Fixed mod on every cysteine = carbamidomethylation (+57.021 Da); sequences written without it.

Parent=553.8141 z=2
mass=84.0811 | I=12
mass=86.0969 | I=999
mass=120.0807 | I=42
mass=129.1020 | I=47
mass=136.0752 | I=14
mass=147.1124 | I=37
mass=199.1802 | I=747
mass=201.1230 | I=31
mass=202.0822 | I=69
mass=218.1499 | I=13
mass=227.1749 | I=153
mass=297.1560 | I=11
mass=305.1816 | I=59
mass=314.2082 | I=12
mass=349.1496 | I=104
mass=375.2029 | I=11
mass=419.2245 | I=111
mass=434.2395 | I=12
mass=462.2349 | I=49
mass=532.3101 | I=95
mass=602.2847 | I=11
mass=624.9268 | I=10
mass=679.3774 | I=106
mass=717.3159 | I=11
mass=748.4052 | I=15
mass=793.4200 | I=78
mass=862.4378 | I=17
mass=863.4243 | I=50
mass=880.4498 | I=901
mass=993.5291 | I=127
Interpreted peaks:
- y1, 147.11
- y2, 218.15
- y3, 305.18
- y4, 419.22
- y5, 532.31
- y6, 679.38
- y7, 793.42
- y8, 880.45
- y9, 993.53
- b2, 227.17
- b3, 314.21
- y1-H2O, 129.10
- y2-NH3, 201.12
- y8-H2O, 862.44
- y8-NH3, 863.42
- a2, 199.18
- internal-SN, 202.08
- internal-SNF, 349.15
- internal-NFL, 375.20
- internal-ISNF, 462.23
- imm(K-NH3), 84.08
- imm(L/I), 86.10
- imm(F), 120.08
Likeliest peptide: IISNFLNSAK [secure]
Modifications: none; Elemental formula: C50H83N13O15; Precursor error: +0.4 ppm; Intensity explained: 98%; Bonds covered: 9 of 9; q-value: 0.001; Observed mass: 1105.614 Da; Residues the ladder does not order: none

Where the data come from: In terms of species, the sample is from Paramecium tetraurelia. Protein digestion was performed with trypsin. The peptides were measured on timsTOF Pro 2.